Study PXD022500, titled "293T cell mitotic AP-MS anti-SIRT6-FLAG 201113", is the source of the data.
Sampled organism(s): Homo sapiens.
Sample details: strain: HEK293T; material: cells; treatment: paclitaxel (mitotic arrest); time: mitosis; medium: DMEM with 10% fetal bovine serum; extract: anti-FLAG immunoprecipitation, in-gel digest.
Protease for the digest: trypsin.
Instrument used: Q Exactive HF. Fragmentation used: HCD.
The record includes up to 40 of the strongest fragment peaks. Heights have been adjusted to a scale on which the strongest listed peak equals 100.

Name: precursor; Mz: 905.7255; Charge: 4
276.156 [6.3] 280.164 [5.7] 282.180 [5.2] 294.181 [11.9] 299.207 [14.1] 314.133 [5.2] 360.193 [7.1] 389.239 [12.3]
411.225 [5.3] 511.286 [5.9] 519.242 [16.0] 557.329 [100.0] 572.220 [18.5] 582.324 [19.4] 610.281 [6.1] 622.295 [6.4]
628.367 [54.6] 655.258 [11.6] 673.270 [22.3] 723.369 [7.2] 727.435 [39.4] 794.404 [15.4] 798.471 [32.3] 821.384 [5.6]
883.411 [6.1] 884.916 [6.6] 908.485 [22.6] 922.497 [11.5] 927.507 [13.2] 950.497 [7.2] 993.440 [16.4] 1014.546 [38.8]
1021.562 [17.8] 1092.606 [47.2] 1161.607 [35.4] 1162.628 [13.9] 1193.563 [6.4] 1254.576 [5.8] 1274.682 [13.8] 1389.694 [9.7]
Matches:
1) [+57.0215]-LKPYVSYLAPESEETPLTAAQLFSEAVAPAIEK (very low)
2) LK[+57.0215]PYVSYLAPESEETPLTAAQLFSEAVAPAIEK (very low)
The doubt is over which residue is modified.
Precursor neutral mass: 3618.873 Da
Ion assignments (top candidate): y5 557.33, y6 628.37, b9 1092.61, y7 727.44, y10 1014.55, y11 1161.61, y8 798.47, b7 908.49, int PESEET 673.27, int PLTAAQ 582.32, int PESEE 572.22, b8 1021.56, b2 299.21, y12 1274.68, y9 927.51, y3 389.24, int PYVSYL 723.37, int PYV 360.19, y2 276.16, int PYVSY 610.28, b8++ 511.29, b4++ 280.16, int LAPE 411.23, b2-NH3 282.18, int PES 314.13